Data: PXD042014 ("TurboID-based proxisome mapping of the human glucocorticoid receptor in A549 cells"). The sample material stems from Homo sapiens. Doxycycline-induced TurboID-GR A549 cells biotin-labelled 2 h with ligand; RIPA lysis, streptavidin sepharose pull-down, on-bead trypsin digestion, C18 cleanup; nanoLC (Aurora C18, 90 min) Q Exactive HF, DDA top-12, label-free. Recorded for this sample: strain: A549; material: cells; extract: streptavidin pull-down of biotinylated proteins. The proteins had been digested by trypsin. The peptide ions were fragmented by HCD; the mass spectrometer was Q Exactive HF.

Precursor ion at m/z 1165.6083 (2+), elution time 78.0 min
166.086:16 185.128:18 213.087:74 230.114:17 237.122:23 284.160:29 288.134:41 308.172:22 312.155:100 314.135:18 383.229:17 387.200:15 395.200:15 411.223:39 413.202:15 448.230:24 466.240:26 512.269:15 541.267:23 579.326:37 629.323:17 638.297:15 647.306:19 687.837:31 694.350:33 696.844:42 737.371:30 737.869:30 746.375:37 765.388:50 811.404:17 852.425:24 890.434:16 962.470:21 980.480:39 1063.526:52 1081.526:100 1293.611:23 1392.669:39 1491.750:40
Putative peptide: GIHSAIDASQTPDVVFASILAAF
Confidence: confident
Other contenders: n/a
Explained intensity: 89%; Bond coverage: 14 of 22; Protein match: Adenylate kinase 2, mitochondrial (AK2, P54819); Position in protein: 205-227; Protein's organism: Homo sapiens; Measured neutral mass: 2329.202 Da
Interpreted peaks:
| m/z | ion |
|---|---|
| 166.086 | y1 |
| 185.128 | internal AI |
| 213.087 | internal PD |
| 230.114 | internal QT |
| 237.122 | y2 |
| 308.172 | b3 |
| 312.155 | internal PDV |
| 314.135 | internal TPD |
| 395.200 | b4 |
| 411.223 | internal PDVV |
| 413.202 | internal TPDV |
| 448.230 | b5-H2O |
| 466.240 | b5 |
| 541.267 | b11++ |
| 579.326 | b6 |
| 638.297 | b13-H2O++ |
| 647.306 | b13++ |
| 687.837 | b14-H2O++ |
| 694.350 | b7 |
| 696.844 | b14++ |
| 737.371 | b15-H2O++ |
| 737.869 | b15-NH3++ |
| 746.375 | b15++ |
| 765.388 | b8 |
| 811.404 | b16-NH3++ |
| 852.425 | b9 |
| 890.434 | b18-NH3++ |
| 962.470 | b10-H2O |
| 980.480 | b10 |
| 1063.526 | b11-H2O |
| 1081.526 | b11 |
| 1293.611 | b13 |
| 1392.669 | b14 |
| 1491.750 | b15 |